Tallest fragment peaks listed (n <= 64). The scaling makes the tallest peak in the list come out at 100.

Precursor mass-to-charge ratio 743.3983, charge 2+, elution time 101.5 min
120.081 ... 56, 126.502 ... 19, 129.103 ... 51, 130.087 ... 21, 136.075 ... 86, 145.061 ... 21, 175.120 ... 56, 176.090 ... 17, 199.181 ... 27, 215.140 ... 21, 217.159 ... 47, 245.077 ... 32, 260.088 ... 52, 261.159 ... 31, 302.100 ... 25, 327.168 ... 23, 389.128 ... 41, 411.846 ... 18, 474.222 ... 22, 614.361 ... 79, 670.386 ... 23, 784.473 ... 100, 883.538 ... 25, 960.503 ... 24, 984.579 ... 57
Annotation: y1 (175.120); y6 (614.361); y8 (784.473); y9 (883.538); y10 (984.579); b2 (145.061); b3 (260.088); b4 (389.128); int(IT) (215.140); int(DE) (245.077); int(GDE) (302.100); int(PTAG) (327.168)
Ranked matches:
  SGDEITVGIPTAGIR (high, 99%)
Molecular formula: C63H108N18O23
Theoretical neutral mass: 1484.7835 Da
Matched intensity: 55%
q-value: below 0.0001
Source protein: Allophanate hydrolase (PMI3558, B4EWF0)
Protein positions: 328-342
Protein's organism: Proteus mirabilis
Residues whose order the peaks leave open: S1-G2, G8-I9, P10-I14

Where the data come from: Organisms in this study: Candida albicans and Proteus mirabilis HI4320. The sample: strain: HI4320; medium: KBM cell culture medium; treatment: none (unconditioned medium); time: 5 h. Peptides were generated by digestion with trypsin. Instrument: Q Exactive HF.